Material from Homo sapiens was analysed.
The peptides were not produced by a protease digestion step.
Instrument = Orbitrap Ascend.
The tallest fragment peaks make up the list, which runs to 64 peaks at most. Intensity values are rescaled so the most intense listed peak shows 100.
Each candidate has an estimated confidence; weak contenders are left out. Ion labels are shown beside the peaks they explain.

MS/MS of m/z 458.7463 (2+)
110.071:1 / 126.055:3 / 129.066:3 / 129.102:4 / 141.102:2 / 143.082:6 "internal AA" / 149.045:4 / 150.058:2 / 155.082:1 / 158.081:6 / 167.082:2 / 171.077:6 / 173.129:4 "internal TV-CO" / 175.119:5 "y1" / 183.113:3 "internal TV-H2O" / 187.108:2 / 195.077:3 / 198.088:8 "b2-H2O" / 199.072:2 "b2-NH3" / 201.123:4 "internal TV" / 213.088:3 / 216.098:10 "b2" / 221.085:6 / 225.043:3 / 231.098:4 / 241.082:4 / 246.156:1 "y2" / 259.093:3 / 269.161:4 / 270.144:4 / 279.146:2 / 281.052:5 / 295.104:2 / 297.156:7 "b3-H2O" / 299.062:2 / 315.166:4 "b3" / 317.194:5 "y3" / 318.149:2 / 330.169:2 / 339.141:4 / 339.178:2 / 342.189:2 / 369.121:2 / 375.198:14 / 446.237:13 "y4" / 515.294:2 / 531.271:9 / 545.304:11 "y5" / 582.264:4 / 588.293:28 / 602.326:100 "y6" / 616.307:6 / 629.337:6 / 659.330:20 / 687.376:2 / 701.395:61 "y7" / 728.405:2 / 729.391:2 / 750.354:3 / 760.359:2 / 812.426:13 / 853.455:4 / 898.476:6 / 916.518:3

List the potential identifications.
NTVGVEAAR
Match confidence: confident, 99%
Likely also present: EEAGGRPAM, 2+, precursor 459.21. Ions: y1 150.058, b2 259.093, y3 318.149, y5 531.271, y6 588.293, y7 659.330